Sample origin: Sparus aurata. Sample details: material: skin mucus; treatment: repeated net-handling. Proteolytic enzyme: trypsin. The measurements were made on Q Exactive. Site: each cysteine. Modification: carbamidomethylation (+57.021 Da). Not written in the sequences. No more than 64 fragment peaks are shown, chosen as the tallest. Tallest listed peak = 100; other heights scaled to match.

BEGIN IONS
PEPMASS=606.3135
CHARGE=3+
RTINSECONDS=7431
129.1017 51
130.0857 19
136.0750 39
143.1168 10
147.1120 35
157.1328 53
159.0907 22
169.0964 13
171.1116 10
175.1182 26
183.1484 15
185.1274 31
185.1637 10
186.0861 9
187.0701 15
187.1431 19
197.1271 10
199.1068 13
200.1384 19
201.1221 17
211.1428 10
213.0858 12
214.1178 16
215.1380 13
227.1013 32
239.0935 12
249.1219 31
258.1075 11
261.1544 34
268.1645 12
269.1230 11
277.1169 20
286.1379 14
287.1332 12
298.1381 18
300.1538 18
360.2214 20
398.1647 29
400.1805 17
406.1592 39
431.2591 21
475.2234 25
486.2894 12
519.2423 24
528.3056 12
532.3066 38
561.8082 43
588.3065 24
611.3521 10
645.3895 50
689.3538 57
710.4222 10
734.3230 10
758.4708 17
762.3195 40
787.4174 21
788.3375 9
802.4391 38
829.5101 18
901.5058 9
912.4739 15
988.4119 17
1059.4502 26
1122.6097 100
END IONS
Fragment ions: y_1 +K at 147.1120, y_3 +GG at 261.1544, y_4 +V at 360.2214, y_5 +A at 431.2591, y_6 +T at 532.3066, y_7 +L at 645.3895, y_8 +I at 758.4708, y_9 +A at 829.5101, y_11^2+ +PE at 528.3056, b_6 at 762.3195, b_8 +PE at 988.4119, b_9 +A at 1059.4502, y_1-H2O at 129.1017, y_1-NH3 at 130.0857, a_6 at 734.3230, int VGG at 214.1178, int APE at 298.1381, immonium W at 159.0907
Assignment: KWDTCAPEAILTAVGGK
Match confidence: very strong, 99%
Mods: only the fixed ones
Molecular formula: C80H129N21O25S
Calculated monoisotopic mass: 1815.9189 Da
Explained intensity: 32%
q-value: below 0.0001
Order not shown by the fragments: K1-A6, P7-E8